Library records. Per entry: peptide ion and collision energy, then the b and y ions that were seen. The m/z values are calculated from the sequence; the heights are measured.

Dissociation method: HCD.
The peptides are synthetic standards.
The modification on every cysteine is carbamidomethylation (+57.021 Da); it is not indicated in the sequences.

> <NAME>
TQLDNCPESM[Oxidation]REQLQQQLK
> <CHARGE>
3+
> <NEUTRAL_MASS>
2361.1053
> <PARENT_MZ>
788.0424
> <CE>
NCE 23
      m/z intensité attribution
  230.114       525      b(2)
  343.198       135      b(3)
  458.225        51      b(4)
  572.267        51      b(5)
  702.867        51   y(11)^2
  732.298        68      b(6)
  767.388        51   y(12)^2
  815.914       390   y(13)^2
  895.930       135   y(14)^2
  952.951       169   y(15)^2
 1010.465       423   y(16)^2
 1067.007       999   y(17)^2
$$$$

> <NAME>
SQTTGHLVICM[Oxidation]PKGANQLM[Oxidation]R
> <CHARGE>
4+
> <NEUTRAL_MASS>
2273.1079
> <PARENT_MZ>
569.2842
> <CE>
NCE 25
      m/z intensité attribution
  216.098       198      b(2)
  317.146        11      b(3)
  435.238        22      y(3)
  515.777        22    y(9)^2
  549.274        44   b(10)^2
  600.641        22   y(15)^3
  612.274        11      b(6)
  619.648        44   y(16)^3
  653.330       110   y(17)^3
  669.310        55   y(11)^2
  687.013       999   y(18)^3
  725.852        99   y(12)^2
  729.699        11   y(19)^3
  775.386        99   y(13)^2
  805.398        11      y(7)
  831.928        55   y(14)^2
$$$$

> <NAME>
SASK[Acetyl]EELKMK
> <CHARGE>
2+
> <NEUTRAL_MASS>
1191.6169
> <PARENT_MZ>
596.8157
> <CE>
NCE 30
      m/z intensité attribution
  147.113       500      y(1)
  159.076       290      b(2)
  246.108        40      b(3)
  278.153       210      y(2)
  406.248       170      y(3)
  474.265       150    y(7)^2
  517.781       999    y(8)^2
  519.332       100      y(4)
  545.257        30      b(5)
  553.300       190    y(9)^2
  648.375       160      y(5)
  674.299        50      b(6)
  777.417       470      y(6)
  787.383        50      b(7)
  915.478        40      b(8)
  947.523       240      y(7)
 1034.555       440      y(8)
 1046.519       170      b(9)
$$$$

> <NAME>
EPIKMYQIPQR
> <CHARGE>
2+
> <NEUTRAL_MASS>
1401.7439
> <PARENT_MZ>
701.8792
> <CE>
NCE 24
      m/z intensité attribution
  400.230       999      y(3)
  513.314       222      y(4)
  532.289       444    y(8)^2
  588.832       333    y(9)^2
  599.322       111      b(5)
  637.358       777   y(10)^2
  641.373       222      y(5)
  804.436       888      y(6)
  935.477       999      y(7)
 1003.528       111      b(8)
 1063.572       333      y(8)
$$$$

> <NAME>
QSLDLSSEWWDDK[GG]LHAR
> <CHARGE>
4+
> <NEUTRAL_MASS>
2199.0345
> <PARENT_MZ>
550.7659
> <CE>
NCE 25
      m/z intensité attribution
  175.119        30      y(1)
  216.098        20      b(2)
  246.156        70      y(2)
  329.182        10      b(3)
  369.722        30    y(5)^2
  383.215        90      y(3)
  385.528        70    y(8)^3
  427.236        70    y(6)^2
  444.209        70      b(4)
  447.555       210    y(9)^3
  484.749       360    y(7)^2
  490.569        20   y(10)^3
  496.299        40      y(4)
  519.580        60   y(11)^3
  548.590        70   y(12)^3
  557.293        80      b(5)
  577.789       999    y(8)^2
  586.285        50   y(13)^3
  624.627        20   y(14)^3
  644.325        60      b(6)
  662.322       100   y(15)^3
  670.828       779    y(9)^2
  731.357        30      b(7)
  735.350       150   y(10)^2
  738.437        20      y(5)
  778.866       200   y(11)^2
  822.382       150   y(12)^2
  853.464        40      y(6)
  860.400        90      b(8)
  878.924        30   y(13)^2
  936.437        30   y(14)^2
  968.491        50      y(7)
 1046.479        20      b(9)
 1154.570        20      y(8)
$$$$

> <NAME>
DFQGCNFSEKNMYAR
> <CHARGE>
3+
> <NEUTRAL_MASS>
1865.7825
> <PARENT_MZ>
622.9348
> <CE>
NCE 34
      m/z intensité attribution
  175.119       999      y(1)
  246.156       280      y(2)
  263.103       360      b(2)
  391.161        80      b(3)
  391.703       100    y(6)^2
  409.219       300      y(3)
  499.740       180    y(8)^2
  540.260       250      y(4)
  573.274       260    y(9)^2
  630.296       250   y(10)^2
  654.303       549      y(5)
  710.311       210   y(11)^2
  738.822       879   y(12)^2
  782.398       300      y(6)
  802.851       140   y(13)^2
  911.440       220      y(7)
  998.472       460      y(8)
 1145.541       120      y(9)
 1259.584        90     y(10)
$$$$

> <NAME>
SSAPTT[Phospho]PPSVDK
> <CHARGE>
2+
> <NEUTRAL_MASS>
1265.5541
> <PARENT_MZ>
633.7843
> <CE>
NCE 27
      m/z intensité attribution
  147.113        40      y(1)
  175.071        30      b(2)
  246.108        30      b(3)
  262.140        30      y(2)
  448.240        10      y(4)
  511.234       999    y(9)^2
  545.293        10      y(5)
  546.752       300   y(10)^2
  642.346       330      y(6)
  823.360        30      y(7)
  924.407        60      y(8)
 1021.460       250      y(9)
 1092.497        30     y(10)
$$$$

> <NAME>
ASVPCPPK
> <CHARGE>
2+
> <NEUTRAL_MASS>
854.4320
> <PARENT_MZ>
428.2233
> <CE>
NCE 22
      m/z intensité attribution
  147.113        10      y(1)
  159.076        60      b(2)
  258.145        30      b(3)
  299.655       200    y(5)^2
  341.218       130      y(3)
  349.189       160    y(6)^2
  501.249        20      y(4)
  598.302       999      y(5)
  697.370        80      y(6)
  784.402        20      y(7)
$$$$

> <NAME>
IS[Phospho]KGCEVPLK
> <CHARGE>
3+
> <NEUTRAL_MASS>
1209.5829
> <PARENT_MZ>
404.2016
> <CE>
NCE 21
      m/z intensité attribution
  147.113       370      y(1)
  179.128       100    y(3)^2
  260.197       100      y(2)
  281.090        20      b(2)
  313.622        30    b(5)^2
  357.250       999      y(3)
  373.199        20    y(6)^2
  378.143       180    b(6)^2
  427.678       190    b(7)^2
  456.318       200      y(4)
  465.758       130    y(8)^2
  476.204       100    b(8)^2
  549.257       799    y(9)^2
  585.361        90      y(5)
  745.391        70      y(6)
  755.279        70      b(6)
  802.413       180      y(7)
  854.348        60      b(7)
  951.401        10      b(8)
$$$$

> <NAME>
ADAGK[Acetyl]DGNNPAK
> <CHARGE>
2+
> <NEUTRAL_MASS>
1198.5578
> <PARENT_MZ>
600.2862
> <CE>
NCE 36
      m/z intensité attribution
  147.113       120      y(1)
  187.071       360      b(2)
  218.150        80      y(2)
  258.108       100      b(3)
  315.130        40      b(4)
  315.203       549      y(3)
  429.246        90      y(4)
  443.225        90    y(8)^2
  471.736        40    y(9)^2
  485.235        40      b(5)
  543.289        50      y(5)
  600.310       330      y(6)
  715.337       999      y(7)
  885.442       160      y(8)
  942.464       280      y(9)
 1013.501        80     y(10)
$$$$